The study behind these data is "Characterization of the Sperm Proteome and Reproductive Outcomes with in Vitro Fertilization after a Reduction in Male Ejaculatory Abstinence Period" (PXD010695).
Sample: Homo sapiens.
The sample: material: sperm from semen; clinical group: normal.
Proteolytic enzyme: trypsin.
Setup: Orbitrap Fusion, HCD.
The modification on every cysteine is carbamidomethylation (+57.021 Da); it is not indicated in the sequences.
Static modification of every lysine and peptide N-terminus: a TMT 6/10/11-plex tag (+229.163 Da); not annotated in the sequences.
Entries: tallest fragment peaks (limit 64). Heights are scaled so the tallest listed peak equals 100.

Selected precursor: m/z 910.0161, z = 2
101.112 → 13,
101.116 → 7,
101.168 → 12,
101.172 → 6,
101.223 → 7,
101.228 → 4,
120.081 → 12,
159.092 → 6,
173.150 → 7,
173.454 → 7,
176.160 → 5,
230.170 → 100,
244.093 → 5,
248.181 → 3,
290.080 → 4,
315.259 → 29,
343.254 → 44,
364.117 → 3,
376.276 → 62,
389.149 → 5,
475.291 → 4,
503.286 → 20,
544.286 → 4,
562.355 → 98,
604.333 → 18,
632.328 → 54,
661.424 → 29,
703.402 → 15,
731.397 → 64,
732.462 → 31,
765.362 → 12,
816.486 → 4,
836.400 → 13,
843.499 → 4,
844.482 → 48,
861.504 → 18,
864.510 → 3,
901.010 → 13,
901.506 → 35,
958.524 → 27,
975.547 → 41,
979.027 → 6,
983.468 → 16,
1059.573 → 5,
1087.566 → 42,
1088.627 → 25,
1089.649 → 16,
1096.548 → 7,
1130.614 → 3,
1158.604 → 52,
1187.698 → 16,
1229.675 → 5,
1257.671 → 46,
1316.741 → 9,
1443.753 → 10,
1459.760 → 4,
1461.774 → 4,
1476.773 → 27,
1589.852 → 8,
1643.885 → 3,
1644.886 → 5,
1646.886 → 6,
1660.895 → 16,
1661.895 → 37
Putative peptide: ICEVINEAVWK
Match confidence: 99%
PTMs: only the fixed ones; Chemical formula: C77[13C]8H137N17[15N]2O22S; Monoisotopic mass: 1818.0115 Da; Intensity explained: 80%; Backbone bonds with an ion: 10 of 10; Protein: Tripeptidyl-peptidase 2 (TPP2, P29144); Protein positions: 341-351; Taxon: Homo sapiens; Observed mass: 1818.018 Da; Stretches of unproven order: none
Fragment assignments:
  159.092 Imm-W
  230.170 tag ion
  244.093 int NE
  290.080 int CE
  315.259 a1
  343.254 b1
  376.276 y1
  389.149 int CEV
  475.291 a2
  503.286 b2
  562.355 y2
  604.333 a3
  632.328 b3
  661.424 y3
  703.402 a4
  731.397 b4
  732.462 y4
  816.486 a5
  843.499 y5-H2O
  844.482 b5
  861.504 y5
  901.010 precursor-H2O^2
  901.506 precursor-NH3^2
  958.524 b6
  975.547 y6
  1059.573 a7
  1087.566 b7
  1088.627 y7
  1130.614 a8
  1158.604 b8
  1187.698 y8
  1229.675 a9
  1257.671 b9
  1316.741 y9
  1443.753 b10
  1476.773 y10